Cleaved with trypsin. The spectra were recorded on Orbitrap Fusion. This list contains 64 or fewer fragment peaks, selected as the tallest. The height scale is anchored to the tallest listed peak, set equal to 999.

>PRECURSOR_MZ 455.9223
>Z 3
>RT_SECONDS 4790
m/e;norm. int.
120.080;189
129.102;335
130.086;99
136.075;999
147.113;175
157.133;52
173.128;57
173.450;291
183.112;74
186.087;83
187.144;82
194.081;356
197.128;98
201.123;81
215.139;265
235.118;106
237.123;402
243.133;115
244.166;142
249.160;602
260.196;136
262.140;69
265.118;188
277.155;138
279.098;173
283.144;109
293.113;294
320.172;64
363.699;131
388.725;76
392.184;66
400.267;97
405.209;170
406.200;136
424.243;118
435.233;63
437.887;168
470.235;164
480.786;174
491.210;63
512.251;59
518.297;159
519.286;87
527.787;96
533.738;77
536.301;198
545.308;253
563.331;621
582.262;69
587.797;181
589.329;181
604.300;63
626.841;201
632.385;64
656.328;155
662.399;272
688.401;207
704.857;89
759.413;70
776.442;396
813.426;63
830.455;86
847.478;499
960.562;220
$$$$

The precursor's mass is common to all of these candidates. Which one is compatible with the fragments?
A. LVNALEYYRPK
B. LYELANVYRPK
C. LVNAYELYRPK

Option: B; peptide: LYELANVYRPK. Ion types: b and y; matched: 6 for A, 16 for B and 5 for C.

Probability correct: 0.99
Fragment matches: 147.113: y1 | 244.166: y2 | 400.267: y3 | 563.331: y4 | 662.399: y5 | 776.442: y6 | 388.725: y6(2+) | 847.478: y7 | 424.243: y7(2+) | 960.562: y8 | 480.786: y8(2+) | 545.308: y9(2+) | 626.841: y10(2+) | 277.155: b2 | 406.200: b3 | 519.286: b4 | 129.102: y1-H2O | 130.086: y1-NH3 | 759.413: y6-NH3 | 830.455: y7-NH3 | 536.301: y9-H2O(2+) | 249.160: a2 | 186.087: internal AN | 215.139: internal EL-CO | 243.133: internal EL | 265.118: internal YE-CO | 293.113: internal YE | 320.172: internal YR | 136.075: immonium Y